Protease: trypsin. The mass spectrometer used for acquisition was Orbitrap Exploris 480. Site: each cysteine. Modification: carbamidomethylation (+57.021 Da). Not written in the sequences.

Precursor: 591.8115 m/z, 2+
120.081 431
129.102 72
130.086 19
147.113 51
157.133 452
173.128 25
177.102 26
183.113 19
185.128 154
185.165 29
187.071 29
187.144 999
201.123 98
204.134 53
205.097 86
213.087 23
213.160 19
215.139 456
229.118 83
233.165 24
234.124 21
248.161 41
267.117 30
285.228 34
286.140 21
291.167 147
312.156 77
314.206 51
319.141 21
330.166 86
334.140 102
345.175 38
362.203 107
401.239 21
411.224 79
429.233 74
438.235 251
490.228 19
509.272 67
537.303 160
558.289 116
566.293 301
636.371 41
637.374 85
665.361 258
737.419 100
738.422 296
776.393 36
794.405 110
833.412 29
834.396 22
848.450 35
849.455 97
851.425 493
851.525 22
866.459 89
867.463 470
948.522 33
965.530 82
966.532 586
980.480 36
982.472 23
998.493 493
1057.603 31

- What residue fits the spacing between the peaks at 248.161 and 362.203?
  The match is asparagine (N): gap 114.042, residue mass 114.043.

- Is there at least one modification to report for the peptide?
  No, there is none to report.

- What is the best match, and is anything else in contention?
  AIFGEVGFNTK, 99%

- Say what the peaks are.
  147.113 y1; 248.161 y2; 362.203 y3; 509.272 y4; 566.293 y5; 665.361 y6; 794.405 y7; 851.425 y8; 998.493 y9; 185.128 b2; 129.102 y1-H2O; 130.086 y1-NH3; 345.175 y3-NH3; 776.393 y7-H2O; 833.412 y8-H2O; 834.396 y8-NH3; 980.480 y9-H2O; 157.133 a2; 286.140 int GEV; 319.141 int GFN; 334.140 int FGE; 120.081 immonium F
Looks chimeric with: TLVETVVFSGK, charge 2, m/z 590.33; its peaks: 204.134 y2; 215.139 b2; 291.167 y3; 314.206 b3; 438.235 y4; 537.303 y5; 636.371 y6; 737.419 y7; 866.459 y8; 965.530 y9